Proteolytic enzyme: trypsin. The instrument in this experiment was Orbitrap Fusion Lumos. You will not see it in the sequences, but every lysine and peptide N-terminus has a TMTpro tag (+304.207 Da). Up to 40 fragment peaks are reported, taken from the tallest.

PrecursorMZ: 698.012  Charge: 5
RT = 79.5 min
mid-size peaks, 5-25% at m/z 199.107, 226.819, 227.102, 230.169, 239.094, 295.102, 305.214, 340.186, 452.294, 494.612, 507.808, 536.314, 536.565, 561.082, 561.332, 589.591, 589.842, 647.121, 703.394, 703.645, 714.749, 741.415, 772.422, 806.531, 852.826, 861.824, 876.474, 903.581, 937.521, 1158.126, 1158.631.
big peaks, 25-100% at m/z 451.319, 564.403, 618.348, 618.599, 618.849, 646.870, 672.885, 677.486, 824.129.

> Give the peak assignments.
| m/z | ion |
|---|---|
| 305.214 | whole tag |
| 340.186 | internal-LPE |
| 451.319 | y1 |
| 452.294 | y5++ |
| 494.612 | b7+++ |
| 564.403 | y2 |
| 672.885 | b6++ |
| 677.486 | y3 |
| 714.749 | b10+++ |
| 741.415 | b7++ |
| 806.531 | y4 |
| 824.129 | b13+++ |
| 861.824 | b14+++ |
| 903.581 | y5 |

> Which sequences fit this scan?
LSKEYDHIKDVNDLPELLK - 99%